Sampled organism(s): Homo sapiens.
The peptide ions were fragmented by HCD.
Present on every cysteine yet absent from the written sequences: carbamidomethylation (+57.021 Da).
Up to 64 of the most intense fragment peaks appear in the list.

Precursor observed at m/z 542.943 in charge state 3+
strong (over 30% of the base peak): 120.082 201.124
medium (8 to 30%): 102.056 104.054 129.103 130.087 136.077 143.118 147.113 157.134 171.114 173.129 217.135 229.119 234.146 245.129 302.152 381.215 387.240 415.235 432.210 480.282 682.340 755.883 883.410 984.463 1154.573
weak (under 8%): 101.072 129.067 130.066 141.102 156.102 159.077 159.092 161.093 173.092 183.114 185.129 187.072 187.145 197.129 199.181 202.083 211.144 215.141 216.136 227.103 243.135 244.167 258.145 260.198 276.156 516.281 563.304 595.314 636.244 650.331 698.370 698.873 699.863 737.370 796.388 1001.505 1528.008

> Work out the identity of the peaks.
120.082 (immonium F); 129.103 (y1-H2O); 130.087 (y1-NH3); 143.118 (int. GI-CO); 147.113 (y1); 171.114 (int. GI); 187.145 (int. IT-CO); 197.129 (int. IT-H2O); 201.124 (a2); 202.083 (int. SN); 211.144 (int. IP); 215.141 (int. IT); 216.136 (y2-H2O); 217.135 (int. PF-CO); 229.119 (b2); 234.146 (y2); 245.129 (int. PF); 302.152 (int. PFG); 381.215 (y3); 415.235 (int. IPFG); 480.282 (y4); 516.281 (int. PFGIT); 595.314 (y5); 682.340 (y6); 796.388 (y7); 883.410 (y8); 984.463 (y9); 1154.573 (y11)

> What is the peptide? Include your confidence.
DIPFGITSNSDVFSK 99%

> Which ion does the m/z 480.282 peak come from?
The peak at m/z 480.282 is assigned to y4, which represents the last 4 residues (VFSK), charge 1+.